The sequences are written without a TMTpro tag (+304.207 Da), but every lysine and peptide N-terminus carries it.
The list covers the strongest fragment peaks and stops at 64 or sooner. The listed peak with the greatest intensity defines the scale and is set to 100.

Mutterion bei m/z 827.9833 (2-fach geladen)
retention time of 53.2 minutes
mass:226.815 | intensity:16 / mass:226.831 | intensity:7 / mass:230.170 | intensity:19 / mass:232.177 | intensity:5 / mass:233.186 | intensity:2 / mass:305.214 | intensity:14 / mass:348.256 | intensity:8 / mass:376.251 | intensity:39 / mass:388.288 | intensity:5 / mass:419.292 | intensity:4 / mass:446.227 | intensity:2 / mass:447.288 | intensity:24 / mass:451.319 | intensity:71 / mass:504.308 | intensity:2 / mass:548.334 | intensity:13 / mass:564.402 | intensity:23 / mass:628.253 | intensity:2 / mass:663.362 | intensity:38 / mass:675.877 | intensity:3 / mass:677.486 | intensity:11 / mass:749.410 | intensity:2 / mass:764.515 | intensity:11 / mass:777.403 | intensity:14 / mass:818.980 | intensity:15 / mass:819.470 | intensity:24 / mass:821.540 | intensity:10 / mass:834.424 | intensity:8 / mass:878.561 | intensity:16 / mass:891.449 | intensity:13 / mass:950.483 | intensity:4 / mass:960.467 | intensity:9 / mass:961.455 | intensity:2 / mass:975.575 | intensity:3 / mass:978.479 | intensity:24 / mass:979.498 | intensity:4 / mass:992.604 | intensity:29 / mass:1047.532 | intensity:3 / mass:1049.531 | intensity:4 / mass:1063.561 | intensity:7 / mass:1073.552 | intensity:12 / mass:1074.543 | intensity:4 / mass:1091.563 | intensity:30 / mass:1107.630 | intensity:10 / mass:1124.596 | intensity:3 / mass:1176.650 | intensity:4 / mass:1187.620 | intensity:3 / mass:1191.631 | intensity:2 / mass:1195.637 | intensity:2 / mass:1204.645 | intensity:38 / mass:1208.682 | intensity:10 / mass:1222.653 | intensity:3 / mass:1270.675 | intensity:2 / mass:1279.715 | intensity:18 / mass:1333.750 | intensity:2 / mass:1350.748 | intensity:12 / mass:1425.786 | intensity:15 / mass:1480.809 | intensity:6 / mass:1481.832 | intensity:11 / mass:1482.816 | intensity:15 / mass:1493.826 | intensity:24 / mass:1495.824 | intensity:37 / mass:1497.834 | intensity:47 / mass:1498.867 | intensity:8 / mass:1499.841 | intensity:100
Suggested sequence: AATDNGGSLIK
Confidence in the match: 0.99
Modified residues: only the fixed ones | Molecular formula: C59[13C]14H125N15[15N]4O23 | Calculated monoisotopic mass: 1653.9547 Da | Precursor error: -1.6 ppm | Share of listed intensity explained: 61% | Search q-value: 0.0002
Fragment ions:
y1: 451.319
b1: 376.251
b10: 1204.645
b4: 663.362
b9: 1091.563
y7: 992.604
b2: 447.288
b8: 978.479
precursor-NH3^2: 819.470
y2: 564.402
y10: 1279.715
y6: 878.561
precursor-H2O^2: 818.980
whole tag: 305.214
b5: 777.403
b3: 548.334
b7: 891.449
b9-H2O: 1073.552
y3: 677.486
y4: 764.515
y9: 1208.682
y8: 1107.630
y5: 821.540
b8-H2O: 960.467
b6: 834.424
a1: 348.256
a9: 1063.561
a8: 950.483
a2: 419.292
a10: 1176.650
b9-NH3: 1074.543
y7-NH3: 975.575
b10-NH3: 1187.620
a5: 749.410
b8-NH3: 961.455

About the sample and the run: Digestion of the proteins employed trypsin. The data come from Orbitrap Fusion Lumos.